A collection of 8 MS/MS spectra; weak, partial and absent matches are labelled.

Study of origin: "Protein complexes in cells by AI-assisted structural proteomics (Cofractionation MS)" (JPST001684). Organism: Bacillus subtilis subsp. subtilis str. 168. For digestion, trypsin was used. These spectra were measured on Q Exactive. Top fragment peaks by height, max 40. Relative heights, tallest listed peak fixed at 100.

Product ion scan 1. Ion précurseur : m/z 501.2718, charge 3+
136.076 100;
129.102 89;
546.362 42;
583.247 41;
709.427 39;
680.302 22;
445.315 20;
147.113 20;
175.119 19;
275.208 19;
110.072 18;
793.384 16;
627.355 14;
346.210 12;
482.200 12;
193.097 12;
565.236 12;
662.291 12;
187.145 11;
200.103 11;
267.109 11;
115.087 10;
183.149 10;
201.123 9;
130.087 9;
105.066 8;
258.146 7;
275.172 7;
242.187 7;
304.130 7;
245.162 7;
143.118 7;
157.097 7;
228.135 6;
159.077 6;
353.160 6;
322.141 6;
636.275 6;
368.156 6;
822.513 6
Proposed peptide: SQHETPLYTGLKK
Reliability: 99%
Chemical formula: C67H108N18O21; Matched intensity: 78%; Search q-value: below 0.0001; From protein: Arginine decarboxylase (speA, P21885); Protein's organism: Bacillus subtilis
Peak annotations:
136.076 100 "imm(Y)";
129.102 89 "y1-H2O";
546.362 42 "y5";
583.247 41 "b5";
709.427 39 "y6";
680.302 22 "b6";
445.315 20 "y4";
147.113 20 "y1";
175.119 19 "unknown";
275.208 19 "y2";
110.072 18 "imm(H)";
793.384 16 "b7";
627.355 14 "unknown";
346.210 12 "y6-H2O²⁺";
482.200 12 "b4";
193.097 12 "unknown";
565.236 12 "b5-H2O";
662.291 12 "b6-H2O";
187.145 11 "unknown";
200.103 11 "unknown";
267.109 11 "HE internal";
115.087 10 "unknown";
183.149 10 "unknown";
201.123 9 "unknown";
130.087 9 "y1-NH3";
105.066 8 "unknown";
258.146 7 "unknown";
275.172 7 "unknown";
242.187 7 "LK internal";
304.130 7 "YTG-H2O internal";
245.162 7 "unknown";
143.118 7 "unknown";
157.097 7 "unknown";
228.135 6 "unknown";
159.077 6 "TG internal";
353.160 6 "b3";
322.141 6 "YTG internal";
636.275 6 "unknown";
368.156 6 "HET internal";
822.513 6 "y7"

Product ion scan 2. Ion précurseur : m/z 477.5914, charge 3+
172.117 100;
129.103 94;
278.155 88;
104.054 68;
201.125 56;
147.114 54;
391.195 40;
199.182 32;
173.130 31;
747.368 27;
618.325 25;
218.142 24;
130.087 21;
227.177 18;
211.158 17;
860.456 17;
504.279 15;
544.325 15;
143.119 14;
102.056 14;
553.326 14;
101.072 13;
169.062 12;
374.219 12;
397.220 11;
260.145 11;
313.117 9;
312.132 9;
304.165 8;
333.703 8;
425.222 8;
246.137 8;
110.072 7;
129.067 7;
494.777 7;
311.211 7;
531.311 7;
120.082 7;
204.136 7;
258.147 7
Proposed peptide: QGGSLKLENLSER
Reliability: 99%
Chemical formula: C59H103N19O22; Matched intensity: 22%; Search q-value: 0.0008; From protein: Anti-sigma-B factor antagonist (rsbV, P17903); Protein's organism: Bacillus subtilis
Peak annotations:
172.117 100 "unknown";
129.103 94 "unknown";
278.155 88 "unknown";
104.054 68 "unknown";
201.125 56 "unknown";
147.114 54 "unknown";
391.195 40 "y3";
199.182 32 "unknown";
173.130 31 "unknown";
747.368 27 "y6";
618.325 25 "y5";
218.142 24 "unknown";
130.087 21 "unknown";
227.177 18 "unknown";
211.158 17 "unknown";
860.456 17 "y7";
504.279 15 "y4";
544.325 15 "unknown";
143.119 14 "unknown";
102.056 14 "imm(E)";
553.326 14 "unknown";
101.072 13 "a1";
169.062 12 "b2-NH3";
374.219 12 "unknown";
397.220 11 "unknown";
260.145 11 "unknown";
313.117 9 "b4-NH3";
312.132 9 "b4-H2O";
304.165 8 "y2";
333.703 8 "b7-H2O²⁺";
425.222 8 "unknown";
246.137 8 "unknown";
110.072 7 "unknown";
129.067 7 "unknown";
494.777 7 "y8²⁺";
311.211 7 "unknown";
531.311 7 "unknown";
120.082 7 "unknown";
204.136 7 "unknown";
258.147 7 "GSL internal"

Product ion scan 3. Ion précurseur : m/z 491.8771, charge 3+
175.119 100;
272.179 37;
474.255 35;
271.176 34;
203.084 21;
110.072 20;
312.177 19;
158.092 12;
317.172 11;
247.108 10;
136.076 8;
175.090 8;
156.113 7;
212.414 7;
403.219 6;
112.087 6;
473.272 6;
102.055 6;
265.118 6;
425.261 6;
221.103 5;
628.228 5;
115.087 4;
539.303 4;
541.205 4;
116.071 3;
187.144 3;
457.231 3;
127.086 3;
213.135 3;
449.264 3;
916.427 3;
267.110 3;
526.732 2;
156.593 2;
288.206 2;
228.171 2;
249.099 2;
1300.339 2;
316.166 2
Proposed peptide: EYEHSC[+71.0371]DNLHR
Reliability: 90%
From protein: UPF0111 protein YkaA (ykaA, O34454); Protein's organism: Bacillus subtilis
Peak annotations:
175.119 100 "y1";
272.179 37 "unknown";
474.255 35 "unknown";
271.176 34 "unknown";
203.084 21 "unknown";
110.072 20 "imm(H)";
312.177 19 "y2";
158.092 12 "y1-NH3";
317.172 11 "unknown";
247.108 10 "unknown";
136.076 8 "imm(Y)";
175.090 8 "unknown";
156.113 7 "unknown";
212.414 7 "unknown";
403.219 6 "unknown";
112.087 6 "imm(R-NH3)";
473.272 6 "unknown";
102.055 6 "a1";
265.118 6 "a2";
425.261 6 "y3";
221.103 5 "unknown";
628.228 5 "unknown";
115.087 4 "unknown";
539.303 4 "y4";
541.205 4 "b4-H2O";
116.071 3 "unknown";
187.144 3 "unknown";
457.231 3 "unknown";
127.086 3 "unknown";
213.135 3 "y3²⁺";
449.264 3 "unknown";
916.427 3 "unknown";
267.110 3 "EH internal";
526.732 2 "y8²⁺";
156.593 2 "y2²⁺";
288.206 2 "unknown";
228.171 2 "unknown";
249.099 2 "EH-H2O internal";
1300.339 2 "unknown";
316.166 2 "unknown"

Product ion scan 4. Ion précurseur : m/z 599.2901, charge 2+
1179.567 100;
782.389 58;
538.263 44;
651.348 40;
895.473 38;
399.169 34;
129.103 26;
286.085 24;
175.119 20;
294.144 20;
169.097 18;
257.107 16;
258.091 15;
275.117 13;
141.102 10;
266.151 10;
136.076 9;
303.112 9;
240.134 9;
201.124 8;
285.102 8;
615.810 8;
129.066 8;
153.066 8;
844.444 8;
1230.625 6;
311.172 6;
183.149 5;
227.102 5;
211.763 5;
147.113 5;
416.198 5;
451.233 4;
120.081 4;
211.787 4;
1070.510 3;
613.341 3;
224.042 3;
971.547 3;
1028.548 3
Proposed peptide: QC[+71.0371]LMLSFER
Reliability: 90%
From protein: Dynamin-like protein A (dynA, P54159); Protein's organism: Bacillus subtilis
Peak annotations:
1179.567 100 "unknown";
782.389 58 "y6";
538.263 44 "y4";
651.348 40 "y5";
895.473 38 "y7";
399.169 34 "b3-NH3";
129.103 26 "unknown";
286.085 24 "b2-NH3";
175.119 20 "y1";
294.144 20 "unknown";
169.097 18 "unknown";
257.107 16 "unknown";
258.091 15 "unknown";
275.117 13 "a2";
141.102 10 "unknown";
266.151 10 "unknown";
136.076 9 "unknown";
303.112 9 "b2";
240.134 9 "unknown";
201.124 8 "LS internal";
285.102 8 "b2-H2O";
615.810 8 "unknown";
129.066 8 "unknown";
153.066 8 "unknown";
844.444 8 "unknown";
1230.625 6 "unknown";
311.172 6 "unknown";
183.149 5 "unknown";
227.102 5 "unknown";
211.763 5 "unknown";
147.113 5 "unknown";
416.198 5 "b3";
451.233 4 "y3";
120.081 4 "imm(F)";
211.787 4 "unknown";
1070.510 3 "unknown";
613.341 3 "unknown";
224.042 3 "unknown";
971.547 3 "unknown";
1028.548 3 "unknown"

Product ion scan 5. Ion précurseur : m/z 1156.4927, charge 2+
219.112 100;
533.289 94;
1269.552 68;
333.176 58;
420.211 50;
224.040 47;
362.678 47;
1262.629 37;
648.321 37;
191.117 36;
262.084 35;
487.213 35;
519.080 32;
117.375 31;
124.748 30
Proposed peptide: FALM(ox)NMDGM(ox)TYDELDLSGEK
Reliability: 30%
Alternative assignments: FALMNM(ox)DGM(ox)TYDELDLSGEK [30%]; FALM(ox)NM(ox)DGMTYDELDLSGEK [25%]
From protein: Valine--tRNA ligase (valS, Q05873); Protein's organism: Bacillus subtilis
Peak annotations for the leading candidate:
219.112 100 "b2";
533.289 94 "y5";
1269.552 68 "unknown";
333.176 58 "y3";
420.211 50 "y4";
224.040 47 "unknown";
362.678 47 "unknown";
1262.629 37 "unknown";
648.321 37 "y6";
191.117 36 "a2";
262.084 35 "M(ox)N internal";
487.213 35 "unknown";
519.080 32 "unknown";
117.375 31 "unknown";
124.748 30 "unknown"

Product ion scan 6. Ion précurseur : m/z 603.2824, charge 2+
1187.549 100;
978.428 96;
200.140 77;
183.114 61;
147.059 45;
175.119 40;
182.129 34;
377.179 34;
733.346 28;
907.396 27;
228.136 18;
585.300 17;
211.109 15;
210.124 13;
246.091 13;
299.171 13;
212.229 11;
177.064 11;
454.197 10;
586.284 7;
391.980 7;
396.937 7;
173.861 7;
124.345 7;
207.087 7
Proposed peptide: QVAC[+71.0371]ENISDR
Reliability: 90%
From protein: 2-oxoisovalerate dehydrogenase subunit alpha (bfmBAA, P37940); Protein's organism: Bacillus subtilis
Peak annotations:
1187.549 100 "unknown";
978.428 96 "y8";
200.140 77 "a2";
183.114 61 "unknown";
147.059 45 "unknown";
175.119 40 "y1";
182.129 34 "unknown";
377.179 34 "y3";
733.346 28 "y6";
907.396 27 "y7";
228.136 18 "b2";
585.300 17 "unknown";
211.109 15 "b2-NH3";
210.124 13 "b2-H2O";
246.091 13 "AC[+71.0371] internal";
299.171 13 "b3";
212.229 11 "unknown";
177.064 11 "unknown";
454.197 10 "y7²⁺";
586.284 7 "y5-H2O";
391.980 7 "unknown";
396.937 7 "unknown";
173.861 7 "unknown";
124.345 7 "unknown";
207.087 7 "unknown"

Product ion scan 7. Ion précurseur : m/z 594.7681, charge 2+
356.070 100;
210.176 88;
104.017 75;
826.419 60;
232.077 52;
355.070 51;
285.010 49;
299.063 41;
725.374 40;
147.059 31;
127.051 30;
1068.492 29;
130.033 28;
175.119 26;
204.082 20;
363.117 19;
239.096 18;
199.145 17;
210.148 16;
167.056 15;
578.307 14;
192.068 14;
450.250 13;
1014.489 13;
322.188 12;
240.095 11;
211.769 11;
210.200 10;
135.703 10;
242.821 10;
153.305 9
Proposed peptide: C[+71.0371]GMTFQQFR
Reliability: 90%
From protein: Protein-arginine kinase activator protein (mcsA, P37569); Protein's organism: Bacillus subtilis
Peak annotations:
356.070 100 "unknown";
210.176 88 "unknown";
104.017 75 "unknown";
826.419 60 "y6";
232.077 52 "b2";
355.070 51 "unknown";
285.010 49 "unknown";
299.063 41 "unknown";
725.374 40 "y5";
147.059 31 "a1";
127.051 30 "unknown";
1068.492 29 "unknown";
130.033 28 "unknown";
175.119 26 "y1";
204.082 20 "a2";
363.117 19 "b3";
239.096 18 "unknown";
199.145 17 "unknown";
210.148 16 "unknown";
167.056 15 "unknown";
578.307 14 "y4";
192.068 14 "unknown";
450.250 13 "y3";
1014.489 13 "y8";
322.188 12 "y2";
240.095 11 "unknown";
211.769 11 "unknown";
210.200 10 "unknown";
135.703 10 "unknown";
242.821 10 "unknown";
153.305 9 "unknown"

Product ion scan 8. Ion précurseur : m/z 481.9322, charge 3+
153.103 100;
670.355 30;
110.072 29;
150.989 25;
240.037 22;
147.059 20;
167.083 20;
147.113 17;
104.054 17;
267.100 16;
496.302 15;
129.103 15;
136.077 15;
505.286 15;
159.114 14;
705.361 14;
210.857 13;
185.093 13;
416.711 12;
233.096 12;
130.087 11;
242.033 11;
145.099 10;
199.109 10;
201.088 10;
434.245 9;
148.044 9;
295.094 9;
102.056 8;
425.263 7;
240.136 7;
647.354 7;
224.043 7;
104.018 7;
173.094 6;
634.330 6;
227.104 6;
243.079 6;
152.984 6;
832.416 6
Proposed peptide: HRLQYVTTVNGR
Reliability: 60%
Alternative assignments: something else [40%]
Peak annotations:
153.103 100 "unknown";
670.355 30 "unknown";
110.072 29 "imm(H)";
150.989 25 "unknown";
240.037 22 "unknown";
147.059 20 "unknown";
167.083 20 "unknown";
147.113 17 "unknown";
104.054 17 "unknown";
267.100 16 "unknown";
496.302 15 "unknown";
129.103 15 "unknown";
136.077 15 "imm(Y)";
505.286 15 "unknown";
159.114 14 "unknown";
705.361 14 "unknown";
210.857 13 "unknown";
185.093 13 "unknown";
416.711 12 "unknown";
233.096 12 "unknown";
130.087 11 "unknown";
242.033 11 "unknown";
145.099 10 "unknown";
199.109 10 "unknown";
201.088 10 "unknown";
434.245 9 "unknown";
148.044 9 "unknown";
295.094 9 "unknown";
102.056 8 "unknown";
425.263 7 "unknown";
240.136 7 "unknown";
647.354 7 "y6";
224.043 7 "unknown";
104.018 7 "unknown";
173.094 6 "unknown";
634.330 6 "unknown";
227.104 6 "unknown";
243.079 6 "unknown";
152.984 6 "unknown";
832.416 6 "unknown"